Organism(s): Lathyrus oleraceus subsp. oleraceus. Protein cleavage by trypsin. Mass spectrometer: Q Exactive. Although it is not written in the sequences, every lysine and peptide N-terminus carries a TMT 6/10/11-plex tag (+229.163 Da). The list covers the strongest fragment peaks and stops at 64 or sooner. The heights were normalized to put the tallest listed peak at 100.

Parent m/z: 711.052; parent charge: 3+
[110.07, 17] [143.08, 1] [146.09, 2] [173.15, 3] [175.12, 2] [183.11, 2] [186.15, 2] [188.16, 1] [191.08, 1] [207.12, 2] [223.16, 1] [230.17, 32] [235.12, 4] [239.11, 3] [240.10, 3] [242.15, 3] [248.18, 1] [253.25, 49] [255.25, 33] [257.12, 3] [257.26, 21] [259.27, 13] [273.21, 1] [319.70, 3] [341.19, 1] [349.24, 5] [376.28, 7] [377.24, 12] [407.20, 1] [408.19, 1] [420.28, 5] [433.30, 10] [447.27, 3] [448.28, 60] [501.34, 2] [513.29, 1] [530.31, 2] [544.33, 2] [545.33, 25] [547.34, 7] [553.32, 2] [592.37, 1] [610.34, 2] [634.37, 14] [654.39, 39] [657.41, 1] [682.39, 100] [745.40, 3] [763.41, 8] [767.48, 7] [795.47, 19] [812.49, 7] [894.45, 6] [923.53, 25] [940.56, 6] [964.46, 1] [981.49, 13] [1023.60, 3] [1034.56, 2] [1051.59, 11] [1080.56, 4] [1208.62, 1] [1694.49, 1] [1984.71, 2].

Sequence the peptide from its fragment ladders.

The precursor at m/z 711.052 with charge 3+ has a neutral mass of 2130.134 Da.

y ions: C-terminus first, starting mass water plus a proton (19.018):
y1 376.28: +357.26 = K(+229.16)
y2 433.30: +57.02 = G
y3 547.34: +114.04 = N
y4 634.37: +87.03 = S
y5 763.41: +129.04 = E
y6 894.45: +131.04 = M
y7 981.49: +87.04 = S
y8 1080.56: +99.07 = V
y9 1208.62: +128.06 = Q
What is left from the last y ion to MH+: 922.52 = an unassigned stretch

b series | from N-terminus | start H+ (1.007):
b1 377.24: +376.23 = F with the terminal +229.16
b2 448.28: +71.04 = A
b3 545.33: +97.05 = P
b4 682.39: +137.06 = H
b5 795.47: +113.08 = L/I
b6 923.53: +128.06 = Q
b7 1051.59: +128.06 = Q

So the match is FAPHIQQVSMESNGK, and its mass works out to 2130.130 Da. Telling L from I takes more than these masses.

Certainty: confident, 99%
Assigned peaks: 376.28: y(1); 433.30: y(2); 547.34: y(3); 634.37: y(4); 763.41: y(5); 894.45: y(6); 981.49: y(7); 1080.56: y(8); 1208.62: y(9); 377.24: b(1); 448.28: b(2); 545.33: b(3); 682.39: b(4); 795.47: b(5); 923.53: b(6); 1051.59: b(7); 530.31: y(3)-NH3; 745.40: y(5)-H2O; 964.46: y(7)-NH3; 1034.56: b(7)-NH3; 610.34: b(9)-H2O²⁺; 349.24: a(1); 420.28: a(2); 654.39: a(4); 767.48: a(5); 1023.60: a(7); 207.12: internal PH-CO; 235.12: internal PH; 242.15: internal IQ; 257.12: internal QQ; 110.07: imm. H; 230.17: cleaved tag